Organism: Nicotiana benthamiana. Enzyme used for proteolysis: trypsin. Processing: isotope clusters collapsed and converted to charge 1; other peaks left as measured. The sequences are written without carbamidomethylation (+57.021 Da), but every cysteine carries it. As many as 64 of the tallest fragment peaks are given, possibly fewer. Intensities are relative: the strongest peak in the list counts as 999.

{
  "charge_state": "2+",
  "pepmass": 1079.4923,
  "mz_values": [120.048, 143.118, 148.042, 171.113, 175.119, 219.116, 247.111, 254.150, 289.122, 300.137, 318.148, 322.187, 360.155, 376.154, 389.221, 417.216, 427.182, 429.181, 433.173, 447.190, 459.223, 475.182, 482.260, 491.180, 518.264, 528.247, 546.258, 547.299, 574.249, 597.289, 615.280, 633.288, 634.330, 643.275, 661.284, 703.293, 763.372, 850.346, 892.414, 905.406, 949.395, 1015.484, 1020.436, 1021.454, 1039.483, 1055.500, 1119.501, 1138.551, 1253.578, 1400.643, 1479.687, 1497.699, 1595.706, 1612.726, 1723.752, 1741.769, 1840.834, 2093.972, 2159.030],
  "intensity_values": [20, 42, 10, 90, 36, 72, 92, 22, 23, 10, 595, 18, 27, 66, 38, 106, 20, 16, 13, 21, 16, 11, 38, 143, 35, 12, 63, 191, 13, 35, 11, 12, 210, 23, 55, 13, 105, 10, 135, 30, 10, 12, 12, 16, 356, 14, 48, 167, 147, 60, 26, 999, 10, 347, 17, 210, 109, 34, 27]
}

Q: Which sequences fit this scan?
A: GIM[+15.9949]VEDPFDVFEESPQFR 99%

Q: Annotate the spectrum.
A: a(2) at 143.118, b(2) at 171.113, y(1) at 175.119, M[+15.9949]V-CO internal at 219.116, M[+15.9949]V internal at 247.111, b(3)-CH4SO at 254.150, b(3)-H2O at 300.137, b(3) at 318.148, y(2) at 322.187, DPF internal at 360.155, M[+15.9949]VE internal at 376.154, a(4) at 389.221, b(4) at 417.216, PFDV internal at 459.223, DPFD internal at 475.182, b(5)-CH4SO at 482.260, M[+15.9949]VED internal at 491.180, a(5) at 518.264, b(5)-H2O at 528.247, b(5) at 546.258, y(4) at 547.299, b(6)-CH4SO at 597.289, a(6) at 633.288, y(5) at 634.330, b(6)-H2O at 643.275, b(6) at 661.284, y(6) at 763.372, y(7) at 892.414, b(8) at 905.406, b(9) at 1020.436, y(8) at 1039.483, b(10)-CH4SO at 1055.500, b(10) at 1119.501, y(9) at 1138.551, y(10) at 1253.578, y(11) at 1400.643, y(12)-H2O at 1479.687, y(12) at 1497.699, y(13)-NH3 at 1595.706, y(13) at 1612.726, y(14)-H2O at 1723.752, y(14) at 1741.769, y(15) at 1840.834

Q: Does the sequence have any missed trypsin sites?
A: Count: 0.

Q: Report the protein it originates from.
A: Protein argonaute 4-like (LOC104233311, A0A1U7X5P4, Nicotiana sylvestris), residues 517 to 534 (other genes whose proteins hold it: 3).

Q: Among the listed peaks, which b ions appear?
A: b2, b3, b4, b5, b6, b8, b9 and b10.